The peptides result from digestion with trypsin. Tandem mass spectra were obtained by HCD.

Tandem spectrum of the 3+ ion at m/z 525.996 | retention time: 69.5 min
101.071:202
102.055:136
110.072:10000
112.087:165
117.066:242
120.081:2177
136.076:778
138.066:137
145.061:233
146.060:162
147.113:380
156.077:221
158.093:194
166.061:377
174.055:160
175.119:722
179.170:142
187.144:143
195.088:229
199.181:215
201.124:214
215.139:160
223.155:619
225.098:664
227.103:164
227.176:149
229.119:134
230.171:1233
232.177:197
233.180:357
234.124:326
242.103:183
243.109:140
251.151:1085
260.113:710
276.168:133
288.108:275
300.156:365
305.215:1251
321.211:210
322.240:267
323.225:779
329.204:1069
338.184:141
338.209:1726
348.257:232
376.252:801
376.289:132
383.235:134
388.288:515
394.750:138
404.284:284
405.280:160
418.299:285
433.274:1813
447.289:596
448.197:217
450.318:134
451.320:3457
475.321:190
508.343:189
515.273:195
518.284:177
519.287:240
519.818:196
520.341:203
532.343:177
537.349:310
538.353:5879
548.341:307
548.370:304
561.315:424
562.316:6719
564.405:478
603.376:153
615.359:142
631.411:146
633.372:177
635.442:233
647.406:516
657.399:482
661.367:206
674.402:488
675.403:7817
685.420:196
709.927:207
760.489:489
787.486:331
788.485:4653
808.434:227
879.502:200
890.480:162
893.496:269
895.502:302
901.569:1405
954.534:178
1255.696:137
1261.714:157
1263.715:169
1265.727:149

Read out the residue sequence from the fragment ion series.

Precursor (3+) at m/z 525.996: neutral mass 1574.966 Da.

Starting from a proton (1.007), the b series reads from the N-terminus:
b1 376.252: +375.245 = A with the terminal +304.21
b2 447.289: +71.037 = A
b3 562.316: +115.027 = D
b4 675.403: +113.087 = L/I
b5 788.485: +113.082 = L/I
b6 901.569: +113.084 = L/I
Mass difference, last b ion to MH+ minus H2O: 656.39 = a gap, not read here

Combined: [TMTpro]-AADLLL[656.39 Da]. These steps give only the mass of each gap. L = Leu or Ile.

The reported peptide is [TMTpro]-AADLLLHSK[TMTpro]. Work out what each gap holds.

Gap 656.39 -> HSK[TMTpro] (656.393)
Its calculated mass is 1574.964 Da, and the precursor gives 1574.966.

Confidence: confident, 99%
Peak labels:
- imm H, 110.072
- b4+, 675.403
- b3+, 562.316
- y2+, 538.353
- b5+, 788.485
- y1+, 451.320
- y3++, 338.209
- b6+, 901.569
- cleaved tag, 305.215
- int(LH), 251.151
- y3-H2O++, 329.204
- b1+, 376.252
- int(HS), 225.098
- int(LH-CO), 223.155
- b2+, 447.289
- a4+, 647.406
- a5+, 760.489
- y3-H2O+, 657.399
- int(ADL), 300.156
- a1+, 348.257
- int(LL-CO), 199.181
- int(DL-CO), 201.124
- y2-H2O+, 520.341
- b7++, 519.818
- int(LL), 227.176
- int(LHS), 338.184
- y4++, 394.750
- int(DL), 229.119